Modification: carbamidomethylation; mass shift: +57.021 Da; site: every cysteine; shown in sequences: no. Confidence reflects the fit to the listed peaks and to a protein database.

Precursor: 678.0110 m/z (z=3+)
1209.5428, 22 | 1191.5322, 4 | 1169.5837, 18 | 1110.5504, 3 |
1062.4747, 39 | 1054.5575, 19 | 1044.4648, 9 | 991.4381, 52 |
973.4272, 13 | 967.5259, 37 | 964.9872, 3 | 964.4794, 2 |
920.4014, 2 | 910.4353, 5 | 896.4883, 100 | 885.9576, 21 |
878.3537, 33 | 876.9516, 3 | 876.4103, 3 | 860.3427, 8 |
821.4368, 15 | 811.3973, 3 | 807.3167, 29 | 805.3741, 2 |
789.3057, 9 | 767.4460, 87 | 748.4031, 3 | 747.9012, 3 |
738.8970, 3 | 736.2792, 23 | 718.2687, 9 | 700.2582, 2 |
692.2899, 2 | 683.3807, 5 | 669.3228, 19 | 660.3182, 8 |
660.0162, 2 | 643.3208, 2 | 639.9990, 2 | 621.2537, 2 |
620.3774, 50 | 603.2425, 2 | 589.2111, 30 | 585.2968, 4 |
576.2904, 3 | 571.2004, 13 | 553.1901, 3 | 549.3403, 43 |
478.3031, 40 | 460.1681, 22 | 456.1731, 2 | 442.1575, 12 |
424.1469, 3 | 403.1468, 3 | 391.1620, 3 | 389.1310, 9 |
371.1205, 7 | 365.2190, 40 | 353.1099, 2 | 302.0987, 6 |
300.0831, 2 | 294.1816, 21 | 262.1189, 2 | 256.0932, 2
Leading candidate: NFEFEPFQHPITGELVK
Match probability: 90%
Mods: none
Elemental formula: C96H138N22O27
Mass error: +0.5 ppm
Explained intensity: 6%
Precursor neutral mass: 2031.011 Da
Identified fragments:
1209.5428, 22 "none" | 1191.5322, 4 "none" | 1169.5837, 18 "none" | 1110.5504, 3 "none" |
1062.4747, 39 "none" | 1054.5575, 19 "none" | 1044.4648, 9 "none" | 991.4381, 52 "none" |
973.4272, 13 "none" | 967.5259, 37 "none" | 964.9872, 3 "none" | 964.4794, 2 "none" |
920.4014, 2 "none" | 910.4353, 5 "none" | 896.4883, 100 "none" | 885.9576, 21 "y15^2" |
878.3537, 33 "none" | 876.9516, 3 "y15-H2O^2" | 876.4103, 3 "none" | 860.3427, 8 "none" |
821.4368, 15 "y14^2" | 811.3973, 3 "none" | 807.3167, 29 "none" | 805.3741, 2 "none" |
789.3057, 9 "none" | 767.4460, 87 "none" | 748.4031, 3 "y13^2 isotope" | 747.9012, 3 "y13^2" |
738.8970, 3 "y13-H2O^2" | 736.2792, 23 "none" | 718.2687, 9 "none" | 700.2582, 2 "none" |
692.2899, 2 "none" | 683.3807, 5 "y12^2" | 669.3228, 19 "none" | 660.3182, 8 "none" |
660.0162, 2 "none" | 643.3208, 2 "none" | 639.9990, 2 "y16^3" | 621.2537, 2 "none" |
620.3774, 50 "none" | 603.2425, 2 "none" | 589.2111, 30 "none" | 585.2968, 4 "none" |
576.2904, 3 "none" | 571.2004, 13 "none" | 553.1901, 3 "none" | 549.3403, 43 "none" |
478.3031, 40 "none" | 460.1681, 22 "none" | 456.1731, 2 "none" | 442.1575, 12 "none" |
424.1469, 3 "none" | 403.1468, 3 "none" | 391.1620, 3 "b3" | 389.1310, 9 "none" |
371.1205, 7 "none" | 365.2190, 40 "none" | 353.1099, 2 "none" | 302.0987, 6 "none" |
300.0831, 2 "none" | 294.1816, 21 "none" | 262.1189, 2 "b2" | 256.0932, 2 "none"

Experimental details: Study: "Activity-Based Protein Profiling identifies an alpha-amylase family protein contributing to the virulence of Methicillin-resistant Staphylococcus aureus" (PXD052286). The material is from Staphylococcus aureus. Sample details: strain: USA300 JE2; material: cells; medium: tryptic soy agar with 100 mM MgCl2; time: 24 h growth; extract: streptavidin enrichment of probe-labelled proteins. Protease used: trypsin. Spectra were acquired by CID fragmentation; the instrument was LTQ Orbitrap.